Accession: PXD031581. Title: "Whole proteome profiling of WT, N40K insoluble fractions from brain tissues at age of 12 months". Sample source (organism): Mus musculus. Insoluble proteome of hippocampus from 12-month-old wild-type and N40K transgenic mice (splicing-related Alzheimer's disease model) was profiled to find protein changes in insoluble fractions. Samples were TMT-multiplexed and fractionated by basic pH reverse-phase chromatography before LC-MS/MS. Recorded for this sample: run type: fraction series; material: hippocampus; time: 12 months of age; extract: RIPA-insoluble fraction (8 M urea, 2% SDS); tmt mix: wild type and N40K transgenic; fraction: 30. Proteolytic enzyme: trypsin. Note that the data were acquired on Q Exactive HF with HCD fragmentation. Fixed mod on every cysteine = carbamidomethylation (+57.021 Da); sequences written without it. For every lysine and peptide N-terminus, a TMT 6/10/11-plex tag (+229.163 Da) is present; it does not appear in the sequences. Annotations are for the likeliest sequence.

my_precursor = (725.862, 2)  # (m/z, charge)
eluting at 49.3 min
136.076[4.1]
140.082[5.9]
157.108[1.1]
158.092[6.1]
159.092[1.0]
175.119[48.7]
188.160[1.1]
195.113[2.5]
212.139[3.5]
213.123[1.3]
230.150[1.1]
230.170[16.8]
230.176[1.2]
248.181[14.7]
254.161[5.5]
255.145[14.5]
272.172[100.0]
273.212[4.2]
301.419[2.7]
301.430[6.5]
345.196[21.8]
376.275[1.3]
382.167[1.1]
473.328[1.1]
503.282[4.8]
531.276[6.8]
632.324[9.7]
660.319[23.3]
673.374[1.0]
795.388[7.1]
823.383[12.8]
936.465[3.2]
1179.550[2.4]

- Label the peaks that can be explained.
  175.119 -> y1 | 272.172 -> y2 | 345.196 -> b1 | 531.276 -> b2 | 660.319 -> b3 | 823.383 -> b4 | 936.465 -> b5 | 1179.550 -> b7 | 157.108 -> y1-H2O | 158.092 -> y1-NH3 | 254.161 -> y2-H2O | 255.145 -> y2-NH3 | 503.282 -> a2 | 632.324 -> a3 | 795.388 -> a4 | 136.076 -> Imm-Y | 159.092 -> Imm-W | 230.170 -> whole tag

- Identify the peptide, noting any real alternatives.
  1. DWEYIQDPR, secure, 99%

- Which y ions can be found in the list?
  y1 and y2.

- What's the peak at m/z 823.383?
  m/z 823.383 is b4: the first 4 residues (DWEY), charge 1+.

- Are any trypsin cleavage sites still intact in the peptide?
  There are none.